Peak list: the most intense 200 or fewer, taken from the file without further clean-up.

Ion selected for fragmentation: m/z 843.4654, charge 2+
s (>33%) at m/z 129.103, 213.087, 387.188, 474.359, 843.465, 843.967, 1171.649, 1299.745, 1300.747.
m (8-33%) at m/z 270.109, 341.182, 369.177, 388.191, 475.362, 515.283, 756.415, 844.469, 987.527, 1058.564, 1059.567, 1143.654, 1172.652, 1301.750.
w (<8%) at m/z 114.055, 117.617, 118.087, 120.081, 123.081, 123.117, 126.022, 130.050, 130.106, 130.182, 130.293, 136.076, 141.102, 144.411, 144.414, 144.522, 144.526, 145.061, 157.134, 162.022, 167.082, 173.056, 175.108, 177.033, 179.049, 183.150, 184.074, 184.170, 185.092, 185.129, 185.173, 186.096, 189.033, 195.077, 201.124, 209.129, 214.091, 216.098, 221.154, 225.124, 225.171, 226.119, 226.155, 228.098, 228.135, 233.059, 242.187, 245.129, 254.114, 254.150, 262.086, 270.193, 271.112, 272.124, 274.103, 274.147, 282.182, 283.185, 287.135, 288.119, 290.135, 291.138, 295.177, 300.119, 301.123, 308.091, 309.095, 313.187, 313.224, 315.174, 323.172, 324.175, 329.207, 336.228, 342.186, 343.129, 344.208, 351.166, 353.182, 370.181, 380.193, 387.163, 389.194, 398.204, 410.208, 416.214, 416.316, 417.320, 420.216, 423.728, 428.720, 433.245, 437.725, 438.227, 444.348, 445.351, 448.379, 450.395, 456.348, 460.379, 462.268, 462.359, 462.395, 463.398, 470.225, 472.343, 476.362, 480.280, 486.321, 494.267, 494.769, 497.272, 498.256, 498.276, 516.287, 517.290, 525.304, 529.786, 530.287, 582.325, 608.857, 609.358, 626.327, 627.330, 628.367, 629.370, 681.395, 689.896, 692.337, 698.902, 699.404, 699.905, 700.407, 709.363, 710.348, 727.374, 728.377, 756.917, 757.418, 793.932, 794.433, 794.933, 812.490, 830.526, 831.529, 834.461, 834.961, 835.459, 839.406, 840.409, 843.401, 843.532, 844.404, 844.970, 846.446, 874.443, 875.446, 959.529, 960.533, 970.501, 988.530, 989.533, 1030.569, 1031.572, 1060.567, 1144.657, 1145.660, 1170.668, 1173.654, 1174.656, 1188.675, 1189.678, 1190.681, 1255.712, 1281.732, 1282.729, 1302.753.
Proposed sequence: [Acetyl]-ANLERTFIAIKPDGV (near certain)
Bond coverage: 14 of 14
Observed mass: 1684.916 Da
Residues the ladder does not order: none
Identified fragments:
118.087	y1
175.108	y2
290.135	y3
387.188	y4
515.283	y5
628.367	y6
699.404	y7
812.490	y8
480.280	y9++
608.857	y11++
114.055	b1
228.098	b2
341.182	b3
470.225	b4
626.327	b5
727.374	b6
874.443	b7
437.725	b7++
987.527	b8
494.267	b8++
1058.564	b9
529.786	b9++
1171.649	b10
1299.745	b11
698.902	b12++
756.415	b13++
272.124	y3-H2O
369.177	y4-H2O
497.272	y5-H2O
498.256	y5-NH3
681.395	y7-H2O
323.172	b3-H2O
709.363	b6-H2O
710.348	b6-NH3
428.720	b7-H2O++
970.501	b8-NH3
1281.732	b11-H2O
689.896	b12-H2O++
313.187	a3
846.446	a7
959.529	a8
1030.569	a9
1143.654	a10
834.461	precursor-H2O++
843.465	precursor++
145.061	internal DG-CO
157.134	internal IA-CO
173.056	internal DG
185.092	internal PD-CO
185.129	internal IA
213.087	internal PD
226.155	internal KP
228.135	internal NL
242.187	internal IK
270.109	internal PDG
313.224	internal AIK
398.204	internal KPDG
433.245	internal TFIA
120.081	imm F
186.096	internal PD-CO iso1
214.091	internal PD iso1
271.112	internal PDG iso1
291.138	y3 iso1
324.175	b3-H2O iso1
342.186	b3 iso1
370.181	y4-H2O iso1
388.191	y4 iso1
389.194	y4 iso2
438.227	b7++ iso1
494.769	b8++ iso1
498.276	y5-H2O iso1
516.287	y5 iso1
517.290	y5 iso2
530.287	b9++ iso1
609.358	y11++ iso1
627.330	b5 iso1
629.370	y6 iso1
700.407	y7 iso1
728.377	b6 iso1
756.917	b13++ iso1
757.418	b13++ iso2
834.961	precursor-H2O++ iso1
835.459	precursor-H2O++ iso2
843.967	precursor++ iso1
844.469	precursor++ iso2
844.970	precursor++ iso3
875.446	b7 iso1
960.533	a8 iso1
988.530	b8 iso1
989.533	b8 iso2
1031.572	a9 iso1
1059.567	b9 iso1
1060.567	b9 iso2
1144.657	a10 iso1
1145.660	a10 iso2
1172.652	b10 iso1
1173.654	b10 iso2
1174.656	b10 iso3
1282.729	b11-H2O iso1
1300.747	b11 iso1
1301.750	b11 iso2
1302.753	b11 iso3

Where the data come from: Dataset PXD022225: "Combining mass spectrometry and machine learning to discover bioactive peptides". The sample derives from Mus musculus. Experimental condition: material: liver; strain: C57BL/KS; genotype: Lepr db/+; health: lean control; time: age 15 weeks. No protease was added before measurement. Fragmentation was carried out by HCD.